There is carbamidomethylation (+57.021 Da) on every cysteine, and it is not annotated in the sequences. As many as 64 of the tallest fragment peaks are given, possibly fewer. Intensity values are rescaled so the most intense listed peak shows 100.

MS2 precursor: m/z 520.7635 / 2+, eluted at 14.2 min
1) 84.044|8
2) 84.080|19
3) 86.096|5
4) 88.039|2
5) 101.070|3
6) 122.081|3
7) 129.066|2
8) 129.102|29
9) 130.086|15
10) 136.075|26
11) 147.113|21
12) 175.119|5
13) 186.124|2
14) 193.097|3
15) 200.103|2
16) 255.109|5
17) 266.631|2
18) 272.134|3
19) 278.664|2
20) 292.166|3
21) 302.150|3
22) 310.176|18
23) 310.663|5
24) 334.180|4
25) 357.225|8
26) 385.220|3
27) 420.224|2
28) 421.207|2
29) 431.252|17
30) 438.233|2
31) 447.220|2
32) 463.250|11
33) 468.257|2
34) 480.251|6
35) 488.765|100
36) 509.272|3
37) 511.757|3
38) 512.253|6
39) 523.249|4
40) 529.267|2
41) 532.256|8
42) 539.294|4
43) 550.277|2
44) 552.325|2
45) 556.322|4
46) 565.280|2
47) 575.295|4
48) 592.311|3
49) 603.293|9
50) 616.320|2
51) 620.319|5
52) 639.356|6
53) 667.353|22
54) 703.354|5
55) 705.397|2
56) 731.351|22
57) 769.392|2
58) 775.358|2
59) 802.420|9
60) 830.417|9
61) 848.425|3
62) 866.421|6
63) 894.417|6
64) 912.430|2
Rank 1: DRIM[Oxidation]AQYK (99%)
Molecular formula: C44H73N13O14S
Mass error: +0.4 ppm
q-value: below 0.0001
What each peak is: 147.113 y1+, 310.176 y2+, 438.233 y3+, 509.272 y4+, 769.392 y6+, 463.250 y7++, 272.134 b2+, 385.220 b3+, 532.256 b4+, 266.631 b4++, 603.293 b5+, 302.150 b5++, 731.351 b6+, 894.417 b7+, 129.102 y1-H2O+, 130.086 y1-NH3+, 292.166 y2-H2O+, 420.224 y3-H2O+, 421.207 y3-NH3+, 592.311 y5-CH4SO+, 705.397 y6-CH4SO+, 431.252 y7-CH4SO++, 255.109 b2-NH3+, 468.257 b4-CH4SO+, 539.294 b5-CH4SO+, 667.353 b6-CH4SO+, 830.417 b7-CH4SO+, 88.039 a1+, 357.225 a3+, 575.295 a5+, 703.354 a6+, 866.421 a7+, 488.765 precursor-CH4SO++, 511.757 precursor-H2O++, 512.253 precursor-NH3++, 84.044 Imm-Q-NH3, 84.080 Imm-K-NH3, 86.096 Imm-L/I, 101.070 Imm-Q, 136.075 Imm-Y

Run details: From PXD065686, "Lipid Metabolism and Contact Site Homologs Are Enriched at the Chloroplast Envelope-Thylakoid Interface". The sample material stems from Lathyrus oleraceus. Conditions of this sample: material: chloroplast membrane fraction; extract: sucrose gradient membrane fraction, in-gel tryptic digest. Enzyme: trypsin. What were the spectra measured on? Orbitrap Eclipse.